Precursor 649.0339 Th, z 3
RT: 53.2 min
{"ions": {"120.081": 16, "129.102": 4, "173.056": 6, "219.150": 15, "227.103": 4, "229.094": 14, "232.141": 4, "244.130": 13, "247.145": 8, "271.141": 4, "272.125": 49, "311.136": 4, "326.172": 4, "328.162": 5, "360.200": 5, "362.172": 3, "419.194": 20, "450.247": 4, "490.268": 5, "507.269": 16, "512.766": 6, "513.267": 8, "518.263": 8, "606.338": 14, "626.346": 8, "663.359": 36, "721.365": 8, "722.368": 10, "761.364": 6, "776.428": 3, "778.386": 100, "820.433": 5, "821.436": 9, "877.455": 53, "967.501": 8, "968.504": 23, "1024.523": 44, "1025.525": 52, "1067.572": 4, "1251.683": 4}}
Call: no reliable match

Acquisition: The sample was sourced from Homo sapiens. Conditions of this sample: material: immunoprecipitated FOXK2 protein; extract: FOXK2 immunoprecipitation, S-Trap digest. Proteolysis was carried out with trypsin. MS2 spectra: HCD, acquired on Orbitrap Fusion Lumos.